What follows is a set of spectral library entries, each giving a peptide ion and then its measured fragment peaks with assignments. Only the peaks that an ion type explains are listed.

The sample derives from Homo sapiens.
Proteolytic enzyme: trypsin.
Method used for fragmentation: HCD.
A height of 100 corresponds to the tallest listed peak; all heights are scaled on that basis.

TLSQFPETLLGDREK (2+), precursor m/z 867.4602
120.081 3 imm(F)
187.145 25 a2
215.140 19 b2
216.099 16 int SQ
302.169 2 b3
363.169 3 int SQF
412.221 10 b4-H2O
430.231 6 b4
432.257 11 y3
559.287 7 b5-H2O
577.301 12 b5
579.314 13 y10++
604.306 13 y5
652.850 10 y11++
708.365 3 y12-NH3++
717.388 11 y6
760.391 18 y13++
830.474 6 y7
858.453 3 parent-H2O++
858.934 2 parent-NH3++
931.521 9 y8
1060.577 3 y9
1139.616 3 y10-H2O
1140.609 8 y10-NH3
1157.619 100 y10
1304.692 20 y11
1519.765 9 y13
Assignment confidence: high, 99%